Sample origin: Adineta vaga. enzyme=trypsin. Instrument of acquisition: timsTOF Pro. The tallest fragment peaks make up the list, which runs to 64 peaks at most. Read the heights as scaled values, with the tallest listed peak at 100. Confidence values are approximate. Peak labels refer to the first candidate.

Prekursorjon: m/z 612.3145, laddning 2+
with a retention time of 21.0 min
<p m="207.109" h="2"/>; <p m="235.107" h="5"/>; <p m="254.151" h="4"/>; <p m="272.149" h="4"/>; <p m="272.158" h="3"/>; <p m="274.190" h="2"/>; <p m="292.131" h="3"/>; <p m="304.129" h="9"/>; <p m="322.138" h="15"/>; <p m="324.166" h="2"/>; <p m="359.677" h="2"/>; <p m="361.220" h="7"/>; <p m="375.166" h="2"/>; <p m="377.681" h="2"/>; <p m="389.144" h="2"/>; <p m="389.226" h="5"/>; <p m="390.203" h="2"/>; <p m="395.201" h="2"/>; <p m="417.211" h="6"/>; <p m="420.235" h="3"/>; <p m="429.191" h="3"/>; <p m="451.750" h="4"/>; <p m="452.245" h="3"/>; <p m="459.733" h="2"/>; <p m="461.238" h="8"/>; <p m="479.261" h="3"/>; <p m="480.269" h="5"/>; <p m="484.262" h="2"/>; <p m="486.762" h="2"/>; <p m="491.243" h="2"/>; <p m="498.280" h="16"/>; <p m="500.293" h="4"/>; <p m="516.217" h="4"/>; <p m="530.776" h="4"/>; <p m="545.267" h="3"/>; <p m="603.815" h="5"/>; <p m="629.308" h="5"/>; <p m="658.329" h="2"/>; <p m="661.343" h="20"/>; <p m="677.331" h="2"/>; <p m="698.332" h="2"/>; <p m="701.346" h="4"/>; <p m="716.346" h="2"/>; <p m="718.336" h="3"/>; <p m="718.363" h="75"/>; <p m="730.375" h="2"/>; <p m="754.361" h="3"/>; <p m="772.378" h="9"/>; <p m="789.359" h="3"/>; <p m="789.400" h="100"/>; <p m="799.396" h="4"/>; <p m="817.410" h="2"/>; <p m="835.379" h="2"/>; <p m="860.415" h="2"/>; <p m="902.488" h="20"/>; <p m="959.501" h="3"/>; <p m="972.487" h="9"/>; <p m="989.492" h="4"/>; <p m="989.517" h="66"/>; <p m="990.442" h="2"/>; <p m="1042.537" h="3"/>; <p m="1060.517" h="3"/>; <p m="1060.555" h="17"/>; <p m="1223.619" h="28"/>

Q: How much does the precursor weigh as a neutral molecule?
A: It is 1222.614 Da, since (m/z − 1.00728) × 2 gives that value.

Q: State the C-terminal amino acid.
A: Arginine, symbol R.

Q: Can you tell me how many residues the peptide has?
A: 11 residues long.

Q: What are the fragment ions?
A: b2 at 235.107 | y2 at 274.190 | internal-AGY at 292.131 | b3-H2O at 304.129 | b3 at 322.138 | internal-HSV at 324.166 | y3 at 361.220 | y7++ at 395.201 | b4-H2O at 417.211 | internal-AGYH at 429.191 | y8++ at 451.750 | y4-H2O at 480.269 | y4 at 498.280 | y10++ at 530.776 | b6-H2O at 545.267 | y5 at 661.343 | y6-NH3 at 701.346 | y6 at 718.363 | y7-NH3 at 772.378 | y7 at 789.400 | y8 at 902.488 | y9-NH3 at 972.487 | y9 at 989.517 | y10-H2O at 1042.537 | y10 at 1060.555 | parent at 1223.619

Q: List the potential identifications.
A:
  YASLAGYHSVR 99%